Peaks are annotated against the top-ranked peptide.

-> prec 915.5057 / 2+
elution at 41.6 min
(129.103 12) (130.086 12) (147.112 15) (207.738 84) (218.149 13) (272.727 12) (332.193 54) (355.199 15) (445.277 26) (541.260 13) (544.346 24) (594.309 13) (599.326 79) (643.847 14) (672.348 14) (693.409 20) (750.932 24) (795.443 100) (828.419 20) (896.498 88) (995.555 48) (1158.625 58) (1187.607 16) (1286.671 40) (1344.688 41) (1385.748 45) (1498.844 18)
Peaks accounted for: 147.112 -> y1; 218.149 -> y2; 332.193 -> y4; 445.277 -> y5; 544.346 -> y6; 693.409 -> y13++; 750.932 -> y14++; 828.419 -> b7; 1187.607 -> b10; 594.309 -> b10++; 1286.671 -> b11; 643.847 -> b11++; 1385.748 -> b12; 1498.844 -> b13; 129.103 -> y1-H2O; 130.086 -> y1-NH3
Candidates, best first:
1. LTDDVQRPYVVVLGGAK [0.99]
Elemental formula: C82H136N22O25
Precursor mass error: -4.3 ppm
Matched intensity: 40%
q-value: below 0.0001
Protein: Phosphoglycerate kinase (pgk, A0A9R0NVD3)
Residues: 190-206
Order taken from the database: L1-D3, V5-R7, P8-V10

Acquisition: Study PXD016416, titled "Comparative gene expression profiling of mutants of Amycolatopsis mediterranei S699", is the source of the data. In terms of species, the sample is from Amycolatopsis mediterranei S699. Recorded for this sample: material: cells. The proteins underwent trypsin digestion. Instrument of acquisition: Q Exactive.